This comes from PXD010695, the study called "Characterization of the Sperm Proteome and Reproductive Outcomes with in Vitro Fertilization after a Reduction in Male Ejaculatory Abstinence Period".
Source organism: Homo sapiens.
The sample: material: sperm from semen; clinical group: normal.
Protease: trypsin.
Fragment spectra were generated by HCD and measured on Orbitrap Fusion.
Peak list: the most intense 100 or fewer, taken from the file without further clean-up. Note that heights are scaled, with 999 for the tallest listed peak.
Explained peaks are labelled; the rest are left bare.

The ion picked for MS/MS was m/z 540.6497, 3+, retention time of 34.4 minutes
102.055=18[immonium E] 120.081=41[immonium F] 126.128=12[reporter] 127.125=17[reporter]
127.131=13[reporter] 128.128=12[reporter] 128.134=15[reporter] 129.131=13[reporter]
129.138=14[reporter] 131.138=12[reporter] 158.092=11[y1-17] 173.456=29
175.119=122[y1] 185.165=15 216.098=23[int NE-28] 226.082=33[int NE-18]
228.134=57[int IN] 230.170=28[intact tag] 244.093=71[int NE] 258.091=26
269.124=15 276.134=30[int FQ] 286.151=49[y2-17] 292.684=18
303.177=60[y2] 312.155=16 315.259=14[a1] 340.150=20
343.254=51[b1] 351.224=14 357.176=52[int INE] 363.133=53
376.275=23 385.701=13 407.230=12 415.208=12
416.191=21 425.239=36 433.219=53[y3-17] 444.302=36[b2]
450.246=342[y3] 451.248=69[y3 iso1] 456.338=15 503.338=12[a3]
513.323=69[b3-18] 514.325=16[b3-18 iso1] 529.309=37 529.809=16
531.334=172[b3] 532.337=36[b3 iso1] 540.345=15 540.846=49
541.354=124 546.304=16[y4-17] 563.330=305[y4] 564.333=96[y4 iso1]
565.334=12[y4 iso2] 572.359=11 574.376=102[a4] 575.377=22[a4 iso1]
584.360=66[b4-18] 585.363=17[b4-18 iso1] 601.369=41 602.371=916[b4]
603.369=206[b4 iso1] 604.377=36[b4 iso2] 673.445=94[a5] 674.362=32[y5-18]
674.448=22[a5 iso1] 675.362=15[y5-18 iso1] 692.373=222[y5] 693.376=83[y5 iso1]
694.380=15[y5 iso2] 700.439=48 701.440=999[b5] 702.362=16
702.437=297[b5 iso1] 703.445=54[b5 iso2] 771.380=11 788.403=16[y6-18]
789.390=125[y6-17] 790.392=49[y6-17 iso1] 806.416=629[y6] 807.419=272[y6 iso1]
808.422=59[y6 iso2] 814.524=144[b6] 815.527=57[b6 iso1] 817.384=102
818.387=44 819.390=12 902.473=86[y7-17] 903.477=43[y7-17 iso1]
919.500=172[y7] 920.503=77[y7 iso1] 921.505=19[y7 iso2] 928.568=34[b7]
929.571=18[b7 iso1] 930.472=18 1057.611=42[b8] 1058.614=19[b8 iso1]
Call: [TMT6plex]-LTSAVINEIFQR
Match confidence: near certain
Mods: a TMT 6/10/11-plex tag on the N-terminus | Calculated monoisotopic mass: 1618.9245 Da | Precursor mass error: +1.7 ppm | Share of listed intensity explained: 89% | Cleavages seen: 11 of 11 | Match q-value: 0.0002 | Source protein: Fibrous sheath-interacting protein 2 (FSIP2, Q5CZC0) | Protein positions: 5949-5960 | Species: Homo sapiens